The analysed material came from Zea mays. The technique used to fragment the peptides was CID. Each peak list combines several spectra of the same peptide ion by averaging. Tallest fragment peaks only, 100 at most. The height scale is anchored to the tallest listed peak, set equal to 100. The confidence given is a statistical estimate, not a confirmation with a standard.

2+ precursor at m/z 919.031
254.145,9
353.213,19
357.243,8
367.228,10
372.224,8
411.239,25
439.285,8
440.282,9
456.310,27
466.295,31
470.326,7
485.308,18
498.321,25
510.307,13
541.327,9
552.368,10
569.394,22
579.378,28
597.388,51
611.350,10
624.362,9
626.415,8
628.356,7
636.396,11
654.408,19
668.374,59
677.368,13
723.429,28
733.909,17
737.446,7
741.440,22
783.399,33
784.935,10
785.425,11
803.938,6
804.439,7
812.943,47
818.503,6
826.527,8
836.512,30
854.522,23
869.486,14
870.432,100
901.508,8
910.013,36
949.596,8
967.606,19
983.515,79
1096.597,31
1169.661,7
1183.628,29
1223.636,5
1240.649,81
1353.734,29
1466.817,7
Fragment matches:
y3 +HVR	411.24
y4 +V	510.31
y5 +T	611.35
y6 +G	668.37
y7 +D	783.40
y8 +S	870.43
y9 +L	983.52
y10 +L	1096.60
y11 +S	1183.63
y12 +G	1240.65
y13 +L	1353.73
y13(2+)	677.37
y14 +L	1466.82
y14(2+)	733.91
y16(2+) +GT	812.94
y17(2+) +I	869.49
b6	597.39
b7 +G	654.41
b8 +S	741.44
b9 +L	854.52
b10 +L	967.61
b12 +SD	1169.66
y16-H2O(2+)	803.94
b4-H2O	353.21
b5-H2O	466.30
b6-H2O	579.38
b7-H2O	636.40
b8-H2O	723.43
b9-H2O	836.51
b10-H2O	949.60
a6	569.39
a7	626.42
a9	826.53
precursor-H2O(2+)	910.01
y16-H2O(2+) 13C	804.44
ID: VIGTLLGSLLSDGTVHVR (very strong, 99%)
Mods: none; Calculated monoisotopic mass: 1836.0469 Da